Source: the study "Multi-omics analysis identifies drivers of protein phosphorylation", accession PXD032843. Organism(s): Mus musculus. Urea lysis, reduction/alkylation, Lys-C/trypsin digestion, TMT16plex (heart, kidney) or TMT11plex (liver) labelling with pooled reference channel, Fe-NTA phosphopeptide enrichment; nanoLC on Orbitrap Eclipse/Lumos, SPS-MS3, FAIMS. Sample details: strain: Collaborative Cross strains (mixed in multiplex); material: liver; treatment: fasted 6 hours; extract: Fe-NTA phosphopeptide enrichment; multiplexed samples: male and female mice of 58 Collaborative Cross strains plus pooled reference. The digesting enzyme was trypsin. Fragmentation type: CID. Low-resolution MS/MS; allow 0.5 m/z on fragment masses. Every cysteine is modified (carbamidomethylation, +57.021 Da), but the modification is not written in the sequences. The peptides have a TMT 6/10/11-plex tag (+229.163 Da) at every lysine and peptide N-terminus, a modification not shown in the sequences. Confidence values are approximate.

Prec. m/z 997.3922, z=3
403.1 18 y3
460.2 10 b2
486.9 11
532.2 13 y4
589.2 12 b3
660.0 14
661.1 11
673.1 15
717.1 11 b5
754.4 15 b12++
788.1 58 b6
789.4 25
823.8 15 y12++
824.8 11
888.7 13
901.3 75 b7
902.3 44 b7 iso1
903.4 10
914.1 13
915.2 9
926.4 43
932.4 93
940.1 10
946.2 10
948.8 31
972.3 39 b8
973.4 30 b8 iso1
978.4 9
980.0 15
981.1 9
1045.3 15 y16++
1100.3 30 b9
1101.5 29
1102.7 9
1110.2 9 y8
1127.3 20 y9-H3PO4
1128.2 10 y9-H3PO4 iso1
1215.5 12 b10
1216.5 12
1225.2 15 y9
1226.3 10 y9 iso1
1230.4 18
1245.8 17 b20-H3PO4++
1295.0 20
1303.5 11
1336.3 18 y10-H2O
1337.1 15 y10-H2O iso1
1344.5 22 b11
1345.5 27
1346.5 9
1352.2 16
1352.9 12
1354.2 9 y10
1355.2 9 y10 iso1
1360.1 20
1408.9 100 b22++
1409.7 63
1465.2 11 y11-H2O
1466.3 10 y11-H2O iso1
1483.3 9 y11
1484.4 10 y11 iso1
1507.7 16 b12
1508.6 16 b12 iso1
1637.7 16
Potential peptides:
1) TEEAGALAQDEYEEDS[Phospho]S[Phospho]DEEDIR (very high, 98%)
Modifications: phosphorylation on S16 and phosphorylation on S17
Monoisotopic mass: 2989.1478 Da
Precursor error: +2.3 ppm
Cleavages seen: 16 of 22
Protein's organism: Mus musculus